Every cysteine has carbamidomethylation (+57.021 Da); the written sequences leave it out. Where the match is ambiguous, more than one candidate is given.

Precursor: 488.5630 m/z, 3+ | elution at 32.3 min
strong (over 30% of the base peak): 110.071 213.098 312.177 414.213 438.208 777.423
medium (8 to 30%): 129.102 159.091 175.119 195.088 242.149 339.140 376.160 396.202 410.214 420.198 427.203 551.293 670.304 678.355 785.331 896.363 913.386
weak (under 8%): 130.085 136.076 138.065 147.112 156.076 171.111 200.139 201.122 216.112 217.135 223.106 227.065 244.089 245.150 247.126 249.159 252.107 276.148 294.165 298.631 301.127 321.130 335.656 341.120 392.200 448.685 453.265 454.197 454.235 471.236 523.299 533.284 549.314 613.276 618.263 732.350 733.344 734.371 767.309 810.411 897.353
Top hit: HGGSVLQDGWDHR (99%)
Formula: C62H90N22O20
Precursor mass error: -2.0 ppm
Explained intensity: 52%
Bonds covered: 10 of 12
From protein: Lysozyme g-like protein 2 (LYG2, Q86SG7)
Residues: 107-119
Species: Homo sapiens
Observed mass: 1462.667 Da
Residues the ladder does not order: H1-G2, G9-W10
Identified fragments:
| m/z | ion |
|---|---|
| 110.07 | immonium H |
| 159.09 | immonium W |
| 175.12 | y1 |
| 195.09 | b2 |
| 242.15 | internal-LQ |
| 252.11 | b3 |
| 276.15 | b6(2+) |
| 294.17 | y2-18 |
| 298.63 | y4-17(2+) |
| 312.18 | y2 |
| 321.13 | b4-18 |
| 335.66 | y5(2+) |
| 339.14 | b4 |
| 410.21 | a5 |
| 420.20 | b5-18 |
| 427.20 | y3 |
| 438.21 | b5 |
| 448.69 | y7-17(2+) |
| 523.30 | a6 |
| 533.28 | b6-18 |
| 551.29 | b6 |
| 670.30 | y5 |
| 785.33 | y6 |
| 896.36 | y7-17 |
| 913.39 | y7 |

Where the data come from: The biological source of the sample is Homo sapiens. Ion dissociation was performed by HCD.